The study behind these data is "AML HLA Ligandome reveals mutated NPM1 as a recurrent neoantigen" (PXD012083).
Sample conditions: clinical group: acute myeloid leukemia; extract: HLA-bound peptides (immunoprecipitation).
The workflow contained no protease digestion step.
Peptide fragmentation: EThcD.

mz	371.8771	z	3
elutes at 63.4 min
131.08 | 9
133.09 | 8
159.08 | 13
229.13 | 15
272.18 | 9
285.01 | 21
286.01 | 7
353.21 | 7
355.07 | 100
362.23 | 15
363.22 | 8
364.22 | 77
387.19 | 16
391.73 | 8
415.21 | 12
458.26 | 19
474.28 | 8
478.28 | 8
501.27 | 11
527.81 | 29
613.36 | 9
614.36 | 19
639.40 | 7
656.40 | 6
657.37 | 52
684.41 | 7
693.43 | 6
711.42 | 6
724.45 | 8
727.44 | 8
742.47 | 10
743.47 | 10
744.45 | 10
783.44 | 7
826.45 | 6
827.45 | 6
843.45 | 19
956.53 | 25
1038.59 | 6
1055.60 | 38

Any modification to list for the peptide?
No, there is none to report.

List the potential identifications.
SAIDPRWLR
P(correct): 99%

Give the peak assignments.
y5^2+: 364.22
c6: 657.37
c8: 956.53
z4: 614.36
z3: 458.26
c7: 843.45
b4: 387.19
y3-17^2+: 229.13
b2: 159.08
c5: 501.27
y4-17: 613.36
a2: 131.08
z2: 272.18
y3: 474.28
y7^2+: 478.28
y5: 727.44
z6+1: 827.45
z5: 711.42

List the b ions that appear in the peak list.
b2 and b4.

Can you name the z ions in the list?
z2, z3, z4 and z5.